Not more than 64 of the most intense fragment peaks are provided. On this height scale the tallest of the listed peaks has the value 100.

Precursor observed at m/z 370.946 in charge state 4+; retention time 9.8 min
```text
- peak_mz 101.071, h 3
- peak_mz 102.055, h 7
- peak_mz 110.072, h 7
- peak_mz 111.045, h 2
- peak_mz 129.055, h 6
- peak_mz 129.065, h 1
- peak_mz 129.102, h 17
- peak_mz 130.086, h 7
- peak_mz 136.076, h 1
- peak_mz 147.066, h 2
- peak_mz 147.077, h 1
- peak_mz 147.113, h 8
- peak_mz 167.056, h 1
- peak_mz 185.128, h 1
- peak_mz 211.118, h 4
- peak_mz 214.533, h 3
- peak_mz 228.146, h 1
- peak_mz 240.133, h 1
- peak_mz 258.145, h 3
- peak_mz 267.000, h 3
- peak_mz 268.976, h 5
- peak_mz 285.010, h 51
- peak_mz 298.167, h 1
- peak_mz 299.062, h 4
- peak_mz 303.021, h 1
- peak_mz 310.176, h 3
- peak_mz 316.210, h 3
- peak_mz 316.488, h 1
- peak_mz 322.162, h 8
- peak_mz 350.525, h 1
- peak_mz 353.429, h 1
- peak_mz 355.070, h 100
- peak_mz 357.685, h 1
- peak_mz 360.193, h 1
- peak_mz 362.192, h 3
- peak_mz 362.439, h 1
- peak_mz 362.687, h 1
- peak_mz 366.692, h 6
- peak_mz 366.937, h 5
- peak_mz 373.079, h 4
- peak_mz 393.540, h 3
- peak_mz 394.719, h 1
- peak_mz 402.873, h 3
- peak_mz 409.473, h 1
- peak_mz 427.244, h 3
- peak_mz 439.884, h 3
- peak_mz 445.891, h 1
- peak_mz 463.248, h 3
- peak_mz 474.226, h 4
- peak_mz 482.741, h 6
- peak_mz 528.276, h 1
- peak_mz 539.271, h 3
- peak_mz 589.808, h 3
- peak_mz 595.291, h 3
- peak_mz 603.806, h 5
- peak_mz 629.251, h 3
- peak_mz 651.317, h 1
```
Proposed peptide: ARAQEHRDLEQK
Estimated probability: 0.99
Alternatives: none
Mods: none
Formula: C60H101N23O21
Calculated mass: 1479.7542 Da
Share of listed intensity explained: 29%
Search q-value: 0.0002
Source protein: Microtubule-associated protein 1A (Map1a, Q9QYR6)
Residues: 1451-1462
Neutral mass: 1479.755 Da
Fragment matches:
101.071: immonium Q
102.055: immonium E
110.072: immonium H
129.102: y_1-H2O
130.086: y_1-NH3
147.113: y_1
211.118: b_2-NH3
228.146: b_2
258.145: y_2-NH3
322.162: b_8³⁺
366.692: p-NH3⁴⁺
394.719: y_6²⁺
402.873: b_10³⁺
427.244: b_4
463.248: y_7²⁺
474.226: b_8-NH3²⁺
482.741: b_8²⁺
595.291: b_10-NH3²⁺
603.806: b_10²⁺

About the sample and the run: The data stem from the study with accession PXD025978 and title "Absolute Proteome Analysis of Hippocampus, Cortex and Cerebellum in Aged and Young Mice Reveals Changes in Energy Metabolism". Source species: Mus musculus. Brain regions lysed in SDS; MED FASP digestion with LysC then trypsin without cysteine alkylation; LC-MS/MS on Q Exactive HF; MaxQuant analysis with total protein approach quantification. The sample: strain: C57BL/10J; extract: SDS lysate, MED FASP LysC and trypsin digest. The digest was prepared with trypsin. Acquisition details: instrument Q Exactive HF, fragmentation HCD.